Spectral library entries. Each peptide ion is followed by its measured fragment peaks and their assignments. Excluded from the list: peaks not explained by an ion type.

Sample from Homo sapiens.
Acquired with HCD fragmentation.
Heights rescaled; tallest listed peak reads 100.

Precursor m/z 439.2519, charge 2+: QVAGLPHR
```text
110.071,1 = H immonium
129.066,2 = int(AG)
158.092,1 = y1-NH3
175.118,20 = y1
200.139,25 = a2
207.123,2 = int(PH-CO)
210.123,14 = b2-H2O
211.107,3 = b2-NH3
228.133,6 = b2
235.118,6 = int(PH)
242.149,1 = int(AGL)
261.660,1 = y4 2+
281.160,4 = b3-H2O
282.143,20 = b3-NH3
290.171,2 = y5 2+
295.150,2 = y2-NH3
299.170,1 = b3
312.177,5 = y2
325.689,3 = y6 2+
338.181,4 = b4-H2O
339.165,19 = b4-NH3
391.218,2 = y3-H2O
392.202,9 = y3-NH3
409.229,74 = y3
430.247,36 = parent-H2O 2+
451.264,4 = b5-H2O
522.313,6 = y4
562.308,1 = y5-NH3
579.334,32 = y5
633.345,4 = y6-NH3
650.371,100 = y6
685.377,2 = b7-H2O
749.438,6 = y7
```
Chance of being right: 0.99

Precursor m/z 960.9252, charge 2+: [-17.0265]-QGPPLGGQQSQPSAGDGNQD
```text
101.072,6 = Q immonium
238.119,5 = a3
243.109,7 = int(NQ)
244.093,14 = y2-H2O
245.077,11 = y2-NH3
262.104,14 = y2
266.114,56 = b3
326.146,4 = int(QQS-H2O)
335.172,38 = a4
344.157,4 = int(QQS)
363.167,57 = b4
371.168,5 = int(GGQQ)
415.158,6 = y4-H2O
428.179,17 = int(PSAGD)
448.256,48 = a5
476.251,54 = b5
485.200,4 = int(PSAGDG)
533.273,29 = b6
550.299,10 = int(PPLGGQ)
588.190,8 = y6-NH3
590.295,9 = b7
605.217,12 = y6
659.231,5 = y7-NH3
676.255,11 = y7
718.352,10 = b8
828.399,5 = b9-H2O
842.327,13 = y9-H2O
843.315,26 = y9-NH3
846.412,20 = b9
860.339,100 = y9
915.434,4 = b10-H2O
933.444,10 = b10
970.383,5 = y10-H2O
```
Chance of being right: 0.99

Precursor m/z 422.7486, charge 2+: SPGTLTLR
```text
127.087,2 = int(PG-CO)
131.082,1 = int(GT-CO)
155.082,8 = int(PG)
157.097,41 = a2
158.092,2 = y1-NH3
159.077,2 = int(GT)
175.119,15 = y1
185.092,18 = b2
187.144,3 = int(TL-CO)
215.139,3 = int(TL)
224.103,9 = b3-H2O
238.119,3 = int(PGT-H2O)
242.114,5 = b3
256.129,4 = int(PGT)
271.176,3 = y2-NH3
288.203,5 = y2
293.190,9 = y5-H2O 2+
321.701,6 = y6-H2O 2+
325.151,4 = b4-H2O
343.161,2 = b4
369.216,1 = int(PGTL)
370.227,27 = y7-H2O 2+
372.224,2 = y3-NH3
379.232,25 = y7 2+
389.251,20 = y3
413.742,1 = parent-H2O 2+
484.324,2 = y4-H2O
485.313,2 = y4-NH3
502.335,27 = y4
585.370,2 = y5-H2O
603.383,28 = y5
642.394,19 = y6-H2O
660.404,100 = y6
757.458,4 = y7
```
Chance of being right: 0.99

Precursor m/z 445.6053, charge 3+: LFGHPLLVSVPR
```text
183.149,7 = int(PL-CO)
195.088,21 = int(GH)
211.144,6 = int(PL)
233.164,19 = a2
235.118,4 = int(HP)
255.145,14 = y2-NH3
261.159,4 = b2
272.171,18 = y2
324.227,5 = int(PLL)
333.192,2 = b6 2+
342.156,28 = int(FGH)
371.241,7 = y3
405.224,1 = int(GHPL)
423.298,1 = int(PLLV)
427.246,6 = a4
439.205,1 = int(FGHP)
440.783,7 = y8 2+
455.239,9 = b4
458.272,69 = y4
500.309,8 = y9-H2O 2+
509.315,7 = y9 2+
524.299,6 = a5
537.828,3 = y10 2+
552.294,6 = b5
557.340,37 = y5
611.357,18 = y11 2+
637.382,6 = a6
665.376,19 = b6
670.423,26 = y6
750.468,8 = a7
778.460,20 = b7
783.508,11 = y7
880.560,100 = y8
```
Chance of being right: 0.99